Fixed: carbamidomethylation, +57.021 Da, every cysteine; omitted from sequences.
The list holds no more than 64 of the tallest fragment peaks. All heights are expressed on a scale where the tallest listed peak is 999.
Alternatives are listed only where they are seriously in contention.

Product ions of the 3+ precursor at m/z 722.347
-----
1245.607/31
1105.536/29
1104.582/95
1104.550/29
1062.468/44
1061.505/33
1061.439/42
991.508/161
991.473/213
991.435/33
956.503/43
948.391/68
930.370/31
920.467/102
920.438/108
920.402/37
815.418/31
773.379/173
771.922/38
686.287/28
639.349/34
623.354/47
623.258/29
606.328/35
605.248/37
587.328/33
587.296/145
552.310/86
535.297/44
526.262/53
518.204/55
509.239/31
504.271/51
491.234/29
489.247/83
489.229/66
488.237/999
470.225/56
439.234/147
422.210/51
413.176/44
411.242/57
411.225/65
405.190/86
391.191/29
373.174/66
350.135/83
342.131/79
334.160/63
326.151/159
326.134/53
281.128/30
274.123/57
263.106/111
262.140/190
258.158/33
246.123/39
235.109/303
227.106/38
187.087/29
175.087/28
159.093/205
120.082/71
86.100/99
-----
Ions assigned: y2+ +DK = 262.140, y4+ +PE = 488.237, y5+ +V = 587.296, y6+ +W = 773.379, y7+ +F = 920.438, y8+ +A = 991.473, y9+ +I = 1104.582, y15++ = 815.418, b2+ +DF = 263.106, b3+ +S = 350.135, b5+ +WS = 623.258, b9+ = 948.391, b12+ +IIA = 1245.607, y3-H2O+ = 373.174, y3-H2O++ = 187.087, y4-H2O+ = 470.225, b4-H2O+ = 518.204, b9-H2O+ = 930.370, a2+ = 235.109, internal-PED = 342.131, internal-AFW = 405.190, immonium F = 120.082, immonium W = 159.093
Rank 1: DFSWSPGGNIIAFWVPEDK
ID confidence: 99%
PTMs: none
Matched intensity: 59%
Bond coverage: 12 of 18
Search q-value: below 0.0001

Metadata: Material from Homo sapiens was analysed. Sample details: material: induced pluripotent stem cells; strain: 32R1-P32. The protease used was trypsin. Analysis was carried out on TripleTOF 5600.